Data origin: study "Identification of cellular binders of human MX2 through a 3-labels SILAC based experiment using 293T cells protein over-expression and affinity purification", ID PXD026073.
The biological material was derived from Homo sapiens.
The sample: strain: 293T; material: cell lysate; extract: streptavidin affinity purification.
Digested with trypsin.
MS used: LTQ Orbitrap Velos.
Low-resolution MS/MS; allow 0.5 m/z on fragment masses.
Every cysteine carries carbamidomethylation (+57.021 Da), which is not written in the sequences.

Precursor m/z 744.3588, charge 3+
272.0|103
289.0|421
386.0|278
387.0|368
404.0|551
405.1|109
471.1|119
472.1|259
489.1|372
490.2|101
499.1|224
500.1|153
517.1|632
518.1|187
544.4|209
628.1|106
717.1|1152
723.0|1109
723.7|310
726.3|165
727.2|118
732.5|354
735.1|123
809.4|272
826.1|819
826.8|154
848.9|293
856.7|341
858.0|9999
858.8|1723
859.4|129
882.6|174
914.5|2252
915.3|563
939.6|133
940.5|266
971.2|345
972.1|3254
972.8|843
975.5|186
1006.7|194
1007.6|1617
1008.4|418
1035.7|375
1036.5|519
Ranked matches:
1. CGADIPSQEADK(+8)M(ox)FFLIEK(+8) 90%
Share of listed intensity explained: 64% | From protein: Interferon-induced GTP-binding protein Mx2 (MX2, P20592) | Protein positions: 407-425 | Organism: Homo sapiens | Observed mass: 2230.055 Da | Order not shown by the fragments: C1-G2, S7-D11, K12-K19
Ions assigned: b3 = 289.0 | b4-H2O = 386.0 | b4 = 404.0 | b4 13C = 405.1 | a5 = 489.1 | b5-H2O = 499.1 | b5 = 517.1 | b5 13C = 518.1 | y8²⁺ = 544.4 | y13²⁺ = 809.4 | y14-H2O²⁺ = 848.9 | y14²⁺ = 858.0 | y15²⁺ = 914.5 | y16²⁺ = 972.1 | y17²⁺ = 1007.6